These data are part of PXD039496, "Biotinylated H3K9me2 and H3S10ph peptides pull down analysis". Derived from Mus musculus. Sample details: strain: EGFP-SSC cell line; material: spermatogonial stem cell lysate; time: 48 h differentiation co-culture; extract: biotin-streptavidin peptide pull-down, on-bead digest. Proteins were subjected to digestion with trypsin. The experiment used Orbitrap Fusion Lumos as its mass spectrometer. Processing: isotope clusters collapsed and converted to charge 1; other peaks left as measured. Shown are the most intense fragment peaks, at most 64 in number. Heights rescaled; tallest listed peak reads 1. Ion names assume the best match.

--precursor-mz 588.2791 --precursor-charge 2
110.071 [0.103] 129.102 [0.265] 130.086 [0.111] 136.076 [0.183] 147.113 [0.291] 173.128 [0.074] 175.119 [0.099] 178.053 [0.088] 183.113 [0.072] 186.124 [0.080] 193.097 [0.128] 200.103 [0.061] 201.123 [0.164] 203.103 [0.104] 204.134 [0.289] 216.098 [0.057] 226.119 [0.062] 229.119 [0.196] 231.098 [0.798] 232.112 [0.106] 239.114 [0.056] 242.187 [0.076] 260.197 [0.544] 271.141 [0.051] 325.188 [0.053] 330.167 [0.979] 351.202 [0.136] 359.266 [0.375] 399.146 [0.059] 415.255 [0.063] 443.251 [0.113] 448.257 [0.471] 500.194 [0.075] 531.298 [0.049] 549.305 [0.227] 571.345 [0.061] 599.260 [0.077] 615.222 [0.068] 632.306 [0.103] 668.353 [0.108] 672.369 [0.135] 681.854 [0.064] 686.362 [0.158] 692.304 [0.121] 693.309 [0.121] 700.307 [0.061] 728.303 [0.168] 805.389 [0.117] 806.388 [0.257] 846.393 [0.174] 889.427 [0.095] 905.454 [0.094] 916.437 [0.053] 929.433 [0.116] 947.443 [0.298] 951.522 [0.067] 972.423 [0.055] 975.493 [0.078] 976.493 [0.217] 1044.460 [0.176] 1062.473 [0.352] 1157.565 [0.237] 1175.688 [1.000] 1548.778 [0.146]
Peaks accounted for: y1 +K (147.113), y2 +G (204.134), y3 +F (351.202), y4 +P (448.257), y5 +T (549.305), y6 +H (686.362), y7 +C[Carbamidomethyl] (846.393), y8 +T (947.443), y9 +D (1062.473), b2 +LD (229.119), b3 +T (330.167), b6 +C[Carbamidomethyl]HT (728.303), b8 +PF (972.423), y1-H2O (129.102), y1-NH3 (130.086), y2-H2O (186.124), y5-H2O (531.298), y6-H2O (668.353), y8-H2O (929.433), y9-H2O (1044.460), a2 (201.123), a6 (700.307), int(HT) (239.114), int(TC[Carbamidomethyl]H) (399.146), int(TC[Carbamidomethyl]HT) (500.194), immonium H (110.071)
Sequences that fit:
* LDTC[Carbamidomethyl]HTPFGK - very high
Mods: carbamidomethylation on C4
Error: -0.4 ppm
Matched intensity: 46%
Cleavages seen: 9 of 9
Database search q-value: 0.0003
Protein match: DNA mismatch repair protein Msh6 (Msh6, P54276)
Species: Mus musculus